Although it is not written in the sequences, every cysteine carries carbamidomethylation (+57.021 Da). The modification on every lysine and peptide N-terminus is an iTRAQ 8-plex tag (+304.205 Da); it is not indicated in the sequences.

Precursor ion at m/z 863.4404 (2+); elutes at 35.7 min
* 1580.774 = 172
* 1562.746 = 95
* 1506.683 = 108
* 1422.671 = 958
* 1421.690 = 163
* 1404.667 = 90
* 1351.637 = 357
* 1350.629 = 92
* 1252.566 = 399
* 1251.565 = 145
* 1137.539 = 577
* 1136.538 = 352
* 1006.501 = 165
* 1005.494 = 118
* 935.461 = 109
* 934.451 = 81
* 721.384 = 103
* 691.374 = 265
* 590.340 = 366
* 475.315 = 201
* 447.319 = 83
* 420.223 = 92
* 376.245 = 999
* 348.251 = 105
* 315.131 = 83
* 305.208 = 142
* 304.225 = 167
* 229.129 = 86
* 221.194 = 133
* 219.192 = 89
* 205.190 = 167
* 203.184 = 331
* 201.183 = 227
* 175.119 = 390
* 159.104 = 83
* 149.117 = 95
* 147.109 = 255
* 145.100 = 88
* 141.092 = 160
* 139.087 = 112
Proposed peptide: AVDMANEASLSSAR
Assignment confidence: high, 99%
Formula: C63[13C]7H120N21[15N]O26S
Theoretical neutral mass: 1724.8670 Da
Backbone bonds with an ion: 8 of 13
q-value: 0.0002
Organism: Capra hircus
Fragment annotation:
175.119 y1+
229.129 y2-NH3+
315.131 internal-ANE
348.251 a1+
376.245 b1+
420.223 y4+
447.319 a2+
475.315 b2+
590.340 b3+
691.374 y7+
721.384 b4+
934.451 y9+
1005.494 y10+
1136.538 y11+
1251.565 y12+
1350.629 y13+

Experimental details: Sample species: Capra hircus. The peptides come from proteins digested with trypsin. Instrument for these spectra: Q Exactive HF.